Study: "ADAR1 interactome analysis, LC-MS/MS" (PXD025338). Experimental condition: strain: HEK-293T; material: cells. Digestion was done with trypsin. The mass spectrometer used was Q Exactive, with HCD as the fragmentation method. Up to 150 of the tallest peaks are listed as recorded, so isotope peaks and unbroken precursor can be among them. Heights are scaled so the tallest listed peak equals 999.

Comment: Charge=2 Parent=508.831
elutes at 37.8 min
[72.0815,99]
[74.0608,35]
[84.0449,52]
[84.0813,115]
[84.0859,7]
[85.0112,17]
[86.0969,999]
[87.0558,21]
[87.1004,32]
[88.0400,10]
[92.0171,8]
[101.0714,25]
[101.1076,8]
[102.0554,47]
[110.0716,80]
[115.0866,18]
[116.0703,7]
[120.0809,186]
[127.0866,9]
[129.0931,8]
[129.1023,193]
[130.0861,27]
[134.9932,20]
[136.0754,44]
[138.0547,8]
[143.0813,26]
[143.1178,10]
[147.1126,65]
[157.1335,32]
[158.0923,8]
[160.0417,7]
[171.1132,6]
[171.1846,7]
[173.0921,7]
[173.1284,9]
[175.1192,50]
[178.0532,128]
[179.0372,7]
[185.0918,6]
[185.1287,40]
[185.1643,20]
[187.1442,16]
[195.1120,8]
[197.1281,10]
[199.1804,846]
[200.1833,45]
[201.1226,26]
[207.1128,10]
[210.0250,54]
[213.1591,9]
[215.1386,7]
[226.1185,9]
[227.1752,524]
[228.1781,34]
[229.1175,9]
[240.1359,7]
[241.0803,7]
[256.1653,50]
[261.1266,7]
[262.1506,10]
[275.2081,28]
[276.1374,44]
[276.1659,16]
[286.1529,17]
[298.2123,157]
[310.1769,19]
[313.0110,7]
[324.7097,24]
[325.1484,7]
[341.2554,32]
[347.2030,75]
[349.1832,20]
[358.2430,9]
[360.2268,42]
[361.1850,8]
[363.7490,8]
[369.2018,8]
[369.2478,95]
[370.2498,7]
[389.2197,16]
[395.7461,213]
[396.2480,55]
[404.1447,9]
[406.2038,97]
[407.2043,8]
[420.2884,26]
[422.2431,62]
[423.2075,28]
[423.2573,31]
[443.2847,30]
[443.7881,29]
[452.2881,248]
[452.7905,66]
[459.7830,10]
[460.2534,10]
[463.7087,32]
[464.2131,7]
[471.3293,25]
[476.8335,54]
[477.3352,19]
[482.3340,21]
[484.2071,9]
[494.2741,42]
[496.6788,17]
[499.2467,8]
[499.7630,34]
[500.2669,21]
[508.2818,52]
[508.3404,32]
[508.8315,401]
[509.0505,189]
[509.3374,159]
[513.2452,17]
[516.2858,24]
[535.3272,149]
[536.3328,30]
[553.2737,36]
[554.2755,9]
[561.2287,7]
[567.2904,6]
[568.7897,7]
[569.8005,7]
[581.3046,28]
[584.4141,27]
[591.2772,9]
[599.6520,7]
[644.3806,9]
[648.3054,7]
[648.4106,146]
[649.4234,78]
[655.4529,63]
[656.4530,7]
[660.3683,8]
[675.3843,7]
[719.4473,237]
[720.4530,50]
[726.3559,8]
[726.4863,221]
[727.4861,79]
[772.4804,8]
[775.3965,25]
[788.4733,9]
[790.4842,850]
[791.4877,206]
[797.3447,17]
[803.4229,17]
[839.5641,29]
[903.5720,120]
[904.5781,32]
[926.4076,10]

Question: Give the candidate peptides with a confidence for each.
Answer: {"ILAAIIM[+15.9949]KK": "99%"}

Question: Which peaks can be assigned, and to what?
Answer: 84.0813 Imm-K-NH3, 86.0969 Imm-L/I, 87.1004 Imm-L/I+i, 101.1076 Imm-K, 115.0866 internal AA-CO, 129.1023 y1-H2O, 130.0861 y1-NH3, 143.0813 internal AA, 147.1126 y1, 157.1335 internal LA-CO, 185.1287 internal LA, 199.1804 a2, 200.1833 a2+i, 227.1752 b2, 228.1781 b2+i, 256.1653 internal LAA, 261.1266 internal IM[+15.9949], 275.2081 y2, 276.1374 internal M[+15.9949]K, 298.2123 b3, 324.7097 y5^2, 341.2554 a4, 358.2430 y3-CH4SO, 360.2268 y6^2, 363.7490 y7-CH4SO^2, 369.2478 b4, 370.2498 b4+i, 389.2197 internal IM[+15.9949]K, 395.7461 y7^2, 396.2480 y7^2+i, 420.2884 y8-CH4SO^2, 422.2431 y3, 452.2881 y8^2, 452.7905 y8^2+i, 471.3293 y4-CH4SO, 476.8335 parent-CH4SO^2, 477.3352 parent-CH4SO^2+i, 482.3340 b5, 508.8315 parent^2, 509.3374 parent^2+i, 535.3272 y4, 536.3328 y4+i, 584.4141 y5-CH4SO, 648.4106 y5, 655.4529 y6-CH4SO, 656.4530 y6-CH4SO+i, 719.4473 y6, 720.4530 y6+i, 726.4863 y7-CH4SO, 727.4861 y7-CH4SO+i, 790.4842 y7, 791.4877 y7+i, 903.5720 y8, 904.5781 y8+i
Probable co-eluting peptide: ERHPGSFDVVHVKDANGNSFATR [z=5] - 175.1192 y1, 276.1659 y2, 286.1529 b2, 347.2030 y3, 423.2075 b3, 494.2741 y4, 581.3046 y5, 926.4076 b8